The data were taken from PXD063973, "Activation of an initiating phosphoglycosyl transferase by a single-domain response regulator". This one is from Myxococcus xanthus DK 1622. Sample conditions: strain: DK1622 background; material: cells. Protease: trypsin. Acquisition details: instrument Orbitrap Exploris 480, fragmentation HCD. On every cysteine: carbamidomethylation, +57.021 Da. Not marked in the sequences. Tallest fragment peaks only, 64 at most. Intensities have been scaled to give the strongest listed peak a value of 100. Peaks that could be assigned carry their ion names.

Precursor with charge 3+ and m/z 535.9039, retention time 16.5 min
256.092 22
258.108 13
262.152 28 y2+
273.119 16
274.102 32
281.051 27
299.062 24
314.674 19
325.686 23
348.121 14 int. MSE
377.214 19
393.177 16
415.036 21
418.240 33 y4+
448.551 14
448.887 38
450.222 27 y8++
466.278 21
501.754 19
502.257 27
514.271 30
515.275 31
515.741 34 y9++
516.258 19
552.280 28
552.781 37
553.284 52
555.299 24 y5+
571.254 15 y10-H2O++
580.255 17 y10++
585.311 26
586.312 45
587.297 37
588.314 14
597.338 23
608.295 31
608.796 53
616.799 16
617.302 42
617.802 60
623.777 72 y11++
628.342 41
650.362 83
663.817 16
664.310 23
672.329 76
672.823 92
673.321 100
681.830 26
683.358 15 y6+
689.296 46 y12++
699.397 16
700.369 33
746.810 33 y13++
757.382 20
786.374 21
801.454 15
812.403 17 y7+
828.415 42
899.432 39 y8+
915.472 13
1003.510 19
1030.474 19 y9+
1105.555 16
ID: LDMSEMSEQHGVSR 0.99
Precursor error: -1.5 ppm; Matched intensity: 22%; Cleavages seen: 11 of 13; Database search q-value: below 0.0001; Taxon: Myxococcus xanthus; Neutral mass: 1604.690 Da; Stretches of unproven order: G11-V12, S13-R14